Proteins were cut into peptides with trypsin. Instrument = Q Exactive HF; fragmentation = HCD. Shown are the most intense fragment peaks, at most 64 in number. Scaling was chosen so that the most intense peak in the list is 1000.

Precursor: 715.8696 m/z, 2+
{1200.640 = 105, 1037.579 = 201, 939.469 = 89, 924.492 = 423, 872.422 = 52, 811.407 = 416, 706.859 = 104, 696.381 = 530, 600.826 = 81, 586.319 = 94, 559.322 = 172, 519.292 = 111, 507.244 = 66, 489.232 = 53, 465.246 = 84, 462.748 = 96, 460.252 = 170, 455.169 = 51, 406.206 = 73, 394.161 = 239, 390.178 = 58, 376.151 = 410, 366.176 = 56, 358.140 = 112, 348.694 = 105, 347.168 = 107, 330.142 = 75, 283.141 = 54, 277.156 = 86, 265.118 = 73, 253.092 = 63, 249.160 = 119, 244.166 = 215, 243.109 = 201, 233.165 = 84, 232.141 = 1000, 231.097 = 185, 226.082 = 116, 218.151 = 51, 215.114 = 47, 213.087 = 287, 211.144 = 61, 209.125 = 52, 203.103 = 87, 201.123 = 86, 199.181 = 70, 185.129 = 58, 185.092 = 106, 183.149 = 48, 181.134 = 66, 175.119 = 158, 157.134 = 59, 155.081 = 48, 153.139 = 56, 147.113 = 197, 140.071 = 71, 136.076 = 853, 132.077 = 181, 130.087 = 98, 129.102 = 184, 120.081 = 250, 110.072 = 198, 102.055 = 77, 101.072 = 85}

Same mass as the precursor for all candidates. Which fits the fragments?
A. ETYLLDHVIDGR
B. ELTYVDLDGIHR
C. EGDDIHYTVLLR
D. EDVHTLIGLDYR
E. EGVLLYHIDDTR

A - ETYLLDHVIDGR. For the b and y ions, the match counts are 19 for A, 4 for B, 1 for C, 1 for D and 1 for E.

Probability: 99%
Annotated peaks: {"y1": 175.119, "y2": 232.141, "y3": 347.168, "y4": 460.252, "y5": 559.322, "y6": 696.381, "y6^2": 348.694, "y7": 811.407, "y7^2": 406.206, "y8": 924.492, "y8^2": 462.748, "y9": 1037.579, "y9^2": 519.292, "y10": 1200.640, "y10^2": 600.826, "b2": 231.097, "b3": 394.161, "b4": 507.244, "b7": 872.422, "y2-17": 215.114, "y3-17": 330.142, "b2-18": 213.087, "b3-18": 376.151, "b4-18": 489.232, "a1": 102.055, "a2": 203.103, "prec-18^2": 706.859, "internal-YL-28": 249.160, "internal-DH": 253.092, "internal-TY": 265.118, "internal-YL": 277.156, "internal-LDH": 366.176, "internal-LDHV": 465.246, "imm. H": 110.072, "imm. Y": 136.076}